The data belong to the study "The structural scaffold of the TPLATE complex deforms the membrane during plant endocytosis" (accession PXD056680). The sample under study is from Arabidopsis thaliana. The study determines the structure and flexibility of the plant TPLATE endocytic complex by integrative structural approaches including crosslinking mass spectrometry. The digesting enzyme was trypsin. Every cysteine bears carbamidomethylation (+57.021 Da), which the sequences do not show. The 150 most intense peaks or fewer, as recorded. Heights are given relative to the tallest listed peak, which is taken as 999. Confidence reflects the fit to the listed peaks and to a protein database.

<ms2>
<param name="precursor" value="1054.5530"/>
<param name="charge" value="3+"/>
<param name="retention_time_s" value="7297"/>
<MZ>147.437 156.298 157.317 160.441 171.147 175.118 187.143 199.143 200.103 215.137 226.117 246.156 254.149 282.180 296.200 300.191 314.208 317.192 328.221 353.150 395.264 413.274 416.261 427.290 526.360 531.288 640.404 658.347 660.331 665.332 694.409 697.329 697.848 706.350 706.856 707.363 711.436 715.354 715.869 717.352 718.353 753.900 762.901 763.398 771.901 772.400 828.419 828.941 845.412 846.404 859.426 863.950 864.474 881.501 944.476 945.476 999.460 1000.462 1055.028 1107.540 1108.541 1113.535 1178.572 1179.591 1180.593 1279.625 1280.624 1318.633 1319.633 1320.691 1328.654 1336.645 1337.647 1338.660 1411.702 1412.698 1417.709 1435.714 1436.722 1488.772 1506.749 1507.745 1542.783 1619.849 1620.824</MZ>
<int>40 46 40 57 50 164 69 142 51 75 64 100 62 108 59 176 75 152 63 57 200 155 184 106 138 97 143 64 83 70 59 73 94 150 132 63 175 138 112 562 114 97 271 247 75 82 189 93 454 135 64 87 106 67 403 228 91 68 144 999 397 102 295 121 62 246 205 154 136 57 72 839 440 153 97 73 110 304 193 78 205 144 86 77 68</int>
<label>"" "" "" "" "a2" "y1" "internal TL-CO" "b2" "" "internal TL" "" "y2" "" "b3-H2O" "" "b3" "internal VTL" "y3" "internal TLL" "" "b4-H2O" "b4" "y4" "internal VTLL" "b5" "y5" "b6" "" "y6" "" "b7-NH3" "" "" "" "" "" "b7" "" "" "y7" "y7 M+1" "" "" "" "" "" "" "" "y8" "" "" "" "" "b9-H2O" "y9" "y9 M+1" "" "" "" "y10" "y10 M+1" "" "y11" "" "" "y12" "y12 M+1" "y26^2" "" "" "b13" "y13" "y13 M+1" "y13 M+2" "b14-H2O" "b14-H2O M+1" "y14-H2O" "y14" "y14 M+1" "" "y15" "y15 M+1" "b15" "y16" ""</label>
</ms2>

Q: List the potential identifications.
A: VVTLLNASTGENETLLAVGTAYVQGEDVAAR
How sure: 0.99

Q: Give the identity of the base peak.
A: m/z 1107.540 is assigned as y10, that is, the last 10 residues (YVQGEDVAAR), charge 1+.

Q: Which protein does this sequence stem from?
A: Cleavage and polyadenylation specificity factor subunit 1 (CPSF160, Q9FGR0), residues 1116 to 1146 (other genes whose proteins hold it: 3).